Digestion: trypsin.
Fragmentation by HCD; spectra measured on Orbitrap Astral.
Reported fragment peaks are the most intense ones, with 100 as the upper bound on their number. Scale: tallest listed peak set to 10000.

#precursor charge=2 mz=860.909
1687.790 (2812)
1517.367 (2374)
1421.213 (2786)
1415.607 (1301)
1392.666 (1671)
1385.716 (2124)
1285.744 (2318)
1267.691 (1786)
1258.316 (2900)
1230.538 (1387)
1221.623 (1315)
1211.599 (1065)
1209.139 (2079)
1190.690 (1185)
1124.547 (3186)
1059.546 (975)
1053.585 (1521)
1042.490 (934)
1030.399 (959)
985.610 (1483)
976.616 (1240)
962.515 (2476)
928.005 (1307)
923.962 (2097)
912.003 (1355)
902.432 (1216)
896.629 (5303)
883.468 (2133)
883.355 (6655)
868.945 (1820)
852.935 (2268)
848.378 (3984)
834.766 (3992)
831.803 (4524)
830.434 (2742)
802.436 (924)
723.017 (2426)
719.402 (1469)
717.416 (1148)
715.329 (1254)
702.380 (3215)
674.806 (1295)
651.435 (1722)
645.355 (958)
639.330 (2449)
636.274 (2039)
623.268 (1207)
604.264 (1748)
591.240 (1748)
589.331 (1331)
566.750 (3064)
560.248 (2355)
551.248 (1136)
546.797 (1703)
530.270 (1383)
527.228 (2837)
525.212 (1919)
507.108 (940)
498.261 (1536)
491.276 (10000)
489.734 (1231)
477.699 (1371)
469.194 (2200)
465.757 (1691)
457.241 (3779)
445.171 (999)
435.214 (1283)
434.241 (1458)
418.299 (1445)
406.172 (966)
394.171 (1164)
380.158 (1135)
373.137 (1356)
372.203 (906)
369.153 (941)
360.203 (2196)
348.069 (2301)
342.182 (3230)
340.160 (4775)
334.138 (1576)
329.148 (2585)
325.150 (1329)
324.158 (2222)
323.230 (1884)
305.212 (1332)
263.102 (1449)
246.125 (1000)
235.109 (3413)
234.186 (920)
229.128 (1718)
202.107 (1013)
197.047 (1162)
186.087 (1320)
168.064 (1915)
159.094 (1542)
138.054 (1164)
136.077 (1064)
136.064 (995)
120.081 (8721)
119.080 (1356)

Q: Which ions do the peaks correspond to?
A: 120.08 imm. F | 136.08 imm. Y | 305.21 cleaved tag | 329.15 y2 | 491.28 b2 | 591.24 y4 | 645.36 b4 | 702.38 b5 | 802.44 a6 | 830.43 b6 | 1059.55 b8 | 1230.54 y11 | 1392.67 b11

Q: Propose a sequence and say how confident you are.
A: [+304.2071]-GEPGGQTQAFDFY
Posterior probability: 0.99
Also possible: -

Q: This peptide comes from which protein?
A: Phenazine biosynthesis-like domain-containing protein (PBLD, P30039), residues 202 to 214.

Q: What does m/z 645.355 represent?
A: m/z 645.355 is b4: the first 4 residues (GEPG), charge 1+.